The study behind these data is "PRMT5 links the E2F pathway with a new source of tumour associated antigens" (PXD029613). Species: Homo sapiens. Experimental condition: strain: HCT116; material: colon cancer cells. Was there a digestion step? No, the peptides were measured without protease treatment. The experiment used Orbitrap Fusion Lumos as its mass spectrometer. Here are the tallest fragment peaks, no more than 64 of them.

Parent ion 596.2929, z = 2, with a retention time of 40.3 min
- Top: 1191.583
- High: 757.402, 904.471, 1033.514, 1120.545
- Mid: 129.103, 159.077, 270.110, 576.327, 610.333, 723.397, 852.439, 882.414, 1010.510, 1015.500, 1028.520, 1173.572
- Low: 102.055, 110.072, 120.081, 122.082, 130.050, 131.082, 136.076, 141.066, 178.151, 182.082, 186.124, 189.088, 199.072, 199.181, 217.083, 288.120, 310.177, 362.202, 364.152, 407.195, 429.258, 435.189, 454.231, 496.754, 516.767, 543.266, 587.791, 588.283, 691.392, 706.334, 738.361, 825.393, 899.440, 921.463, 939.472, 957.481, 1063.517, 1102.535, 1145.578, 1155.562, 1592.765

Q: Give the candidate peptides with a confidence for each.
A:
#1 ASEFFRSGKY [near certain, 99%]

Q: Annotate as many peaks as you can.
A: imm. E (102.055) | imm. F (120.081) | a2 (131.082) | imm. Y (136.076) | b2-H2O (141.066) | b2 (159.077) | y1 (182.082) | internal GK (186.124) | internal SE-CO (189.088) | internal SE-H2O (199.072) | internal SE (217.083) | b3-H2O (270.110) | b3 (288.120) | y2 (310.177) | internal SEF (364.152) | a4 (407.195) | internal RSGK (429.258) | b4 (435.189) | y4 (454.231) | b9-H2O^2 (496.754) | y5 (610.333) | b6 (738.361) | y6 (757.402) | b7 (825.393) | b8 (882.414) | y7 (904.471) | b9 (1010.510) | y8-H2O (1015.500) | y8 (1033.514) | y9-H2O (1102.535) | y9 (1120.545) | prec (1191.583)